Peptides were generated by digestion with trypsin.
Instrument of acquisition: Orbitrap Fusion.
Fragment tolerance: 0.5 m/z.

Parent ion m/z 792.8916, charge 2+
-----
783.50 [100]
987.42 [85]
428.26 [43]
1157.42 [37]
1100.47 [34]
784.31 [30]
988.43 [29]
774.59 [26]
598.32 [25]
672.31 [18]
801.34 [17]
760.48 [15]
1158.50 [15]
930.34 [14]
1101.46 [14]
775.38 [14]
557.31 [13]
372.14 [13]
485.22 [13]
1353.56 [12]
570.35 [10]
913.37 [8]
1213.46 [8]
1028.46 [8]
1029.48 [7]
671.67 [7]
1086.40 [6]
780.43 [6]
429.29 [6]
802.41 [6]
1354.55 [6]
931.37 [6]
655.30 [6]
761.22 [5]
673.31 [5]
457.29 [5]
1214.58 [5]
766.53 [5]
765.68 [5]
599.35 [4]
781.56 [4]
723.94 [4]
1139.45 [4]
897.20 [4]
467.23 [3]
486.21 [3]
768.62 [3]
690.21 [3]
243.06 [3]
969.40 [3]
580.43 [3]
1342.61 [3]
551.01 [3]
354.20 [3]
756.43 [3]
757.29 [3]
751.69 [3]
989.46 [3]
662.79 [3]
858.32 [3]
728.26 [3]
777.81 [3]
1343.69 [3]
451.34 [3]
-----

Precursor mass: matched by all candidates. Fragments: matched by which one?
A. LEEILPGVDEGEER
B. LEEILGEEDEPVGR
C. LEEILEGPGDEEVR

The answer is B.

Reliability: firm, 99%
Matched peaks: y4 428.26, y5 557.31, y6 672.31, y7 801.34, y8 930.34, y9 987.42, y10 1100.47, y11 1213.46, y12 1342.61, b2 243.06, b3 372.14, b4 485.22, b5 598.32, b8 913.37, b9 1028.46, b10 1157.42, b12 1353.56, y9-H2O 969.40, b3-H2O 354.20, b4-H2O 467.23, b5-H2O 580.43, b10-H2O 1139.45, a5 570.35, a7 756.43, precursor-H2O++ 783.50, y4 13C 429.29, b4 13C 486.21, b5 13C 599.35, y6 13C 673.31, y7 13C 802.41, y8 13C 931.37, y9 13C 988.43, y10 13C 1101.46, b10 13C 1158.50, y11 13C 1214.58, y12 13C 1343.69, b12 13C 1354.55